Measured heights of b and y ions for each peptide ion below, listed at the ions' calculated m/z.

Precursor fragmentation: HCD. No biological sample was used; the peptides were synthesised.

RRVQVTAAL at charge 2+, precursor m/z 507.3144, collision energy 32
[132.10, 3200] y1
[203.14, 4099] y2
[270.67, 1300] b4^2+
[313.21, 500] b2
[320.21, 900] b5^2+
[370.73, 3999] b6^2+
[406.25, 8398] b7^2+
[412.28, 500] b3
[441.77, 9999] b8^2+
[540.34, 400] b4
[811.49, 1300] b7
[882.53, 500] b8

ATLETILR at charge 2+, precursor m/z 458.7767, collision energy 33
[173.09, 1999] b2
[175.12, 1600] y1
[288.20, 800] y2
[401.29, 1000] y3
[502.33, 7402] y4
[631.38, 9999] y5
[744.46, 7997] y6
[845.51, 700] y7

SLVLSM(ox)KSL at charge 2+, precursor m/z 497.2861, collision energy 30
[132.10, 500] y1
[201.12, 9999] b2
[219.13, 400] y2
[300.19, 3999] b3
[347.23, 1500] y3
[347.69, 400] y6^2+
[388.22, 700] b7^2+
[397.23, 700] y7^2+
[413.28, 200] b4
[494.26, 800] y4
[581.30, 6000] y5
[694.38, 5600] y6
[775.44, 400] b7
[793.45, 3999] y7
[862.47, 300] b8